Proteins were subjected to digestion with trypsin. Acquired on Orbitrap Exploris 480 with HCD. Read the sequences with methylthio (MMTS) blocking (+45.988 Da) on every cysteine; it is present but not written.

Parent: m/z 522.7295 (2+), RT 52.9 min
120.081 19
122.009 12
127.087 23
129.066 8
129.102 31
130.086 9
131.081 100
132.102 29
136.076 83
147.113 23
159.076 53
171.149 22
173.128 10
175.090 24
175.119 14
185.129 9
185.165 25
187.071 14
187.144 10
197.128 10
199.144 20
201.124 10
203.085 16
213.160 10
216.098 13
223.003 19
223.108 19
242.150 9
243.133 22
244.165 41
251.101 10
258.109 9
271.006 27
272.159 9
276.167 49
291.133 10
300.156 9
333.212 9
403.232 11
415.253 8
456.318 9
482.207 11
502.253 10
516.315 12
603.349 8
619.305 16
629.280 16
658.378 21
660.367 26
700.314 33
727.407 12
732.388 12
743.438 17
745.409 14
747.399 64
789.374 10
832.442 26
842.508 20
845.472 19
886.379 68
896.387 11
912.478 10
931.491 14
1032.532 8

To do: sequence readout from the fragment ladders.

Taking the precursor at m/z 522.7295 with its charge of 2+, we get a neutral mass of 1043.444 Da.

The y ions, taken from the C-terminus, build up from water plus a proton (19.018):
y1 147.113: +128.095 = K
y? 333.212: +186.099 = a mass that would fit W, or S + V
y? 482.207: +148.995 = C(+45.99)
y? 629.280: +147.073 = F
y? 700.314: +71.034 = A
y? 886.379: +186.065 = a mass that would fit W, or A + D, or E + G
From the end of the y ladder to the whole peptide (MH+): 158.07 = a mass that would fit A + S, or G + T

b ions read from the N-terminal end; the starting point is a proton (1.007):
b2 159.076: +158.069 = a mass that would fit A + S, or G + T
b3 216.098: +57.022 = G

Joining the ladders at b 216.098 and y 700.314: 129.05 = E

So far the sequence reads <158.069>GEAFC<186.099>K, with masses in place of the unread parts.

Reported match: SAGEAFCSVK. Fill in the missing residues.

SA accounts for the 158.069 gap (calc. 158.069).
SV accounts for the 186.099 gap (calc. 186.100).
Its calculated mass is 1043.442 Da, and the precursor gives 1043.444.

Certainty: confident
Assignments: y(1) (147.113) | y(3) (333.212) | y(4) (482.207) | y(5) (629.280) | y(6) (700.314) | y(8) (886.379) | b(2) (159.076) | b(3) (216.098) | y(1)-H2O (129.102) | y(1)-NH3 (130.086) | a(2) (131.081) | int AGE (258.109) | imm F (120.081)
Looks chimeric with: CCSGSLVER (2+), giving y(1) (175.119) | y(3) (403.232) | y(4) (516.315) | y(5) (603.349) | y(6) (660.367) | y(7) (747.399)